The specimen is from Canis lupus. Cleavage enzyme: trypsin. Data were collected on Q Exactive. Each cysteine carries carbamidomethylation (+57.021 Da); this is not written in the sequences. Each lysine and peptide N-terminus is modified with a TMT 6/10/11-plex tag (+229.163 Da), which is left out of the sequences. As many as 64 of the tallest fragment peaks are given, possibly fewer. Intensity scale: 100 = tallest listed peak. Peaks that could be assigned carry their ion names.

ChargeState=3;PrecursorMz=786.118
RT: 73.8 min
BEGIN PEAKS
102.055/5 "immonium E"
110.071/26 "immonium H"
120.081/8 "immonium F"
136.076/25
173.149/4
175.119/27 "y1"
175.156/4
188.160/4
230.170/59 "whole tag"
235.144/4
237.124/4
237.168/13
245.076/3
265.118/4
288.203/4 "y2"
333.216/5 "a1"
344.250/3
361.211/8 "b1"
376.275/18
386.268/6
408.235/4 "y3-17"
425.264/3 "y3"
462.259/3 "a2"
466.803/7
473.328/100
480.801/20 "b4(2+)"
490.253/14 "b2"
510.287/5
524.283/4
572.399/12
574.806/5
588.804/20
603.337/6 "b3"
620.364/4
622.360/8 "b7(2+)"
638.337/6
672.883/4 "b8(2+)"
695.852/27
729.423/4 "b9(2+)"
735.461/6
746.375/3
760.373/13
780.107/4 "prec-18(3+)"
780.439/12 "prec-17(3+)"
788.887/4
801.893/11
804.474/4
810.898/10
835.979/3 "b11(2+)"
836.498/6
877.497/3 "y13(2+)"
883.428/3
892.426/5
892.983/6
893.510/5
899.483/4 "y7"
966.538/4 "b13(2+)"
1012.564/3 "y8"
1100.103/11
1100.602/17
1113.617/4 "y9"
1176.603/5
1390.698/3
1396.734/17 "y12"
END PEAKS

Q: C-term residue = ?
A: Arginine (R)

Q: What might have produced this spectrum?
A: MELKPGETLNVNFHLR 90%